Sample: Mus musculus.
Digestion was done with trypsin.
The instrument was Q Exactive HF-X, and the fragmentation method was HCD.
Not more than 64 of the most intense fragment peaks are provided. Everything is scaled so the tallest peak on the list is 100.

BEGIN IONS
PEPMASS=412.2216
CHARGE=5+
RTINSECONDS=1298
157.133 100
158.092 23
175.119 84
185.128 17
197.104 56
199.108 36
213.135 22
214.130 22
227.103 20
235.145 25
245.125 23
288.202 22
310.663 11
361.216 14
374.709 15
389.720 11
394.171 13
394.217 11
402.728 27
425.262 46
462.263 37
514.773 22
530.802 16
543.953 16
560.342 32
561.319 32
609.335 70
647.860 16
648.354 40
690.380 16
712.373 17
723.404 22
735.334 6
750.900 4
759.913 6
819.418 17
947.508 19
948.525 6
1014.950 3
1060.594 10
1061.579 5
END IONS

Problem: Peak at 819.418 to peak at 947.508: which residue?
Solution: Gap 128.090: lysine (K), residue mass 128.095.

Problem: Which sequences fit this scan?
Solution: AIPEQHSPHLKEQHHIR (secure, 99%)

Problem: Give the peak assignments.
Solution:
a2+: 157.133
y1-NH3+: 158.092
y1+: 175.119
b2+: 185.128
internal PE-CO: 199.108
y3++: 213.135
internal PE: 227.103
y2+: 288.202
y3+: 425.262
y8++: 530.802
y10++: 647.860
y5+: 690.380
y12-H2O++: 750.900
y12++: 759.913
y6+: 819.418
y7+: 947.508
y8+: 1060.594